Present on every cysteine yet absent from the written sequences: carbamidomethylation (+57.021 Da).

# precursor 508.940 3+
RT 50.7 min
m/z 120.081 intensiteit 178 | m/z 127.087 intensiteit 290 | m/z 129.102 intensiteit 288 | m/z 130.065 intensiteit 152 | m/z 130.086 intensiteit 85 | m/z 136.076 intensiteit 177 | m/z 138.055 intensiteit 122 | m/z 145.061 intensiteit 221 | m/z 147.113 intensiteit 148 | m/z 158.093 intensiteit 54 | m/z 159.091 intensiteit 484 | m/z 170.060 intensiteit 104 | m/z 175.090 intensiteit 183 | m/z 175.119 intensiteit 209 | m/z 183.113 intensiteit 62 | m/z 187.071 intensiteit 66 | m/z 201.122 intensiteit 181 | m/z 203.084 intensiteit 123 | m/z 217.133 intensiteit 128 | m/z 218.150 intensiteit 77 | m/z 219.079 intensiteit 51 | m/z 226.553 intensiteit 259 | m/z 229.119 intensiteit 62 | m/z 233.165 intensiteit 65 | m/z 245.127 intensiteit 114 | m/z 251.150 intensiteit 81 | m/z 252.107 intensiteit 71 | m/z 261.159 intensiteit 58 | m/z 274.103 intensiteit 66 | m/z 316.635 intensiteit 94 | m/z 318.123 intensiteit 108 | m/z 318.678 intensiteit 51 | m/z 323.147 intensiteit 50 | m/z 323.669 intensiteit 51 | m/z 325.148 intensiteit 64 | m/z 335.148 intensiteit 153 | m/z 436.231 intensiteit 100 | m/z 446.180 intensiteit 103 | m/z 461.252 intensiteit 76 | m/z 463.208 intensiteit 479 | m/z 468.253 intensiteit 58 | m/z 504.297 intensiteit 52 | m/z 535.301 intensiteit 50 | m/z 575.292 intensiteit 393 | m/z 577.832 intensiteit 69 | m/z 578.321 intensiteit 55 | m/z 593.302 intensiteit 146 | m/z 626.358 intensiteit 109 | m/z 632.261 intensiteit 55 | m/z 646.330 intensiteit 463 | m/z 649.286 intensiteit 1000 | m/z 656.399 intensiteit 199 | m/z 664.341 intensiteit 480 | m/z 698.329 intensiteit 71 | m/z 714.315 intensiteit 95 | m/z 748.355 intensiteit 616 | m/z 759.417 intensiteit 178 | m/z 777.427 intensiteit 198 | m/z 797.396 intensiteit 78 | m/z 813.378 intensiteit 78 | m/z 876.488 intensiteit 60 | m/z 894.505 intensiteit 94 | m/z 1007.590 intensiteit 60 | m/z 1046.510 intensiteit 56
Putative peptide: SGEPFITHPIEVAK
Posterior probability: 99%
Molecular formula: C70H109N17O21; Calculated mass: 1523.7984 Da; Share of listed intensity explained: 18%; Cleavages seen: 8 of 13; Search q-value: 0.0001; Species: Fervidobacterium pennivorans; Precursor neutral mass: 1523.798 Da
Matched peaks: immonium F (120.08) | y1-H2O+ (129.10) | y1-NH3+ (130.09) | b2+ (145.06) | y1+ (147.11) | y2-NH3+ (201.12) | y2+ (218.15) | b3+ (274.10) | y9++ (504.30) | y10++ (577.83) | y11++ (626.36) | y6+ (656.40) | y8-H2O+ (876.49) | y8+ (894.51) | y9+ (1007.59)
Likely co-fragmented peptide: EVLHNAIVWQCR, charge 3, m/z 508.93; its peaks: y1+ (175.12) | b2+ (229.12) | y2+ (335.15) | y3+ (463.21) | b5+ (593.30) | y4+ (649.29) | b6+ (664.34) | y5+ (748.36) | b7+ (777.43)

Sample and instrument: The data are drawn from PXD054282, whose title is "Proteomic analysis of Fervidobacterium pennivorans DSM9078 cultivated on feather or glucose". Sample organism: Fervidobacterium pennivorans DSM 9078. The sample: strain: DSM 9078; genome: CP003260. Proteolytic enzyme: trypsin. Run on Orbitrap Exploris 480.